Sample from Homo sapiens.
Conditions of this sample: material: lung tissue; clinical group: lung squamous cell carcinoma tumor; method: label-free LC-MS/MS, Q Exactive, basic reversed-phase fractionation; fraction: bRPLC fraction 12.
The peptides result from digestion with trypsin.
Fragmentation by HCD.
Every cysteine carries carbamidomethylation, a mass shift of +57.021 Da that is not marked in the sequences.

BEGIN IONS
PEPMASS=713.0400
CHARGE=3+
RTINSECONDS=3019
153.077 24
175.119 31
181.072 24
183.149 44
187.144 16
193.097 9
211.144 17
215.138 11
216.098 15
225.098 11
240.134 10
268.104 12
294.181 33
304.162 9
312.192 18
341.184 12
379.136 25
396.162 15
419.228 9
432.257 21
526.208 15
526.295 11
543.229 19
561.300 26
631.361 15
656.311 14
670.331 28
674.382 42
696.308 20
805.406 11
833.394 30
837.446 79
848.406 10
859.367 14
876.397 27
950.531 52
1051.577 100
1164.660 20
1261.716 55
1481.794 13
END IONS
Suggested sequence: (carb)-HSQFIGYPITLYLEKER [about even]; else (carb)-HSQFLGYPITLYLEKER [about even]
I/L variants: identical fragment masses.
Measured neutral mass: 2136.098 Da
Fragment matches for the first candidate:
y8	1051.577
y6	837.446
y10	1261.716
y7	950.531
int(PI-CO)	183.149
y5	674.382
int(PIT-H2O)	294.181
y1	175.119
b7	876.397
y4	561.300
b3-NH3	379.136
a1	153.077
b1	181.072
y3	432.257
y9	1164.660
b6-NH3	696.308
b4	543.229
int(PIT)	312.192
int(PI)	211.144
int(IT-CO)	187.144
y10^2	631.361
b3	396.162
int(SQ)	216.098
b4-NH3	526.208
b7-NH3	859.367
b5	656.311
y12	1481.794
b2	268.104
int(IT)	215.138
y8^2	526.295
a7	848.406
y2	304.162
y6^2	419.228